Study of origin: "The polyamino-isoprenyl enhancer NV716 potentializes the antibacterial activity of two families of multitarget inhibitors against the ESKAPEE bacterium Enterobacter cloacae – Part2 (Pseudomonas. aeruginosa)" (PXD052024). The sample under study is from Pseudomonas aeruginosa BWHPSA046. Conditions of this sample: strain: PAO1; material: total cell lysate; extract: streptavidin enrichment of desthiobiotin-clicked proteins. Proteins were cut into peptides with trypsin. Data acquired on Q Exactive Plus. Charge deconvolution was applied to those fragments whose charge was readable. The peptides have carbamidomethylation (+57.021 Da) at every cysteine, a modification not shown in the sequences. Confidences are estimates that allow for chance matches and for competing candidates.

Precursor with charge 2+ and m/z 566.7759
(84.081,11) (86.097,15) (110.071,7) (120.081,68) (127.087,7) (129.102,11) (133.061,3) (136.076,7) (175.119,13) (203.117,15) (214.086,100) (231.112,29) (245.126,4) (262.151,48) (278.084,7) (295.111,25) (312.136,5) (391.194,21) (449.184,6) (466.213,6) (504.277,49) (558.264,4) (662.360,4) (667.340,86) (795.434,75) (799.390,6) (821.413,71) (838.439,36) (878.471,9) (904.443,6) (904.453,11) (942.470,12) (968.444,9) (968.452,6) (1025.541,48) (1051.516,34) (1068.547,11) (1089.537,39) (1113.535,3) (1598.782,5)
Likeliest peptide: FM(+15.99)K(+43.01)YLESR
ID confidence: 0.90
PTMs: oxidation on M2 and carbamylation on K3
Chemical formula: C50H77N13O15S
Mass error: -0.9 ppm
Share of listed intensity explained: 53%
Bonds covered: 6 of 7
Protein: Pyruvate dehydrogenase E1 component (aceE, Q59637)
Species: Pseudomonas aeruginosa
Neutral mass: 1131.537 Da
Order not shown by the fragments: F1-M2
Peak annotations: L/I immonium at 86.097; F immonium at 120.081; Y immonium at 136.076; y1 at 175.119; b2-CH4SO at 231.112; y2-NH3 at 245.126; y2 at 262.151; b2 at 295.111; y3 at 391.194; b3-NH3 at 449.184; b3 at 466.213; y4 at 504.277; prec-NH3^2+ at 558.264; y5 at 667.340; y6-NH3 at 821.413; y6 at 838.439; y7-NH3 at 968.452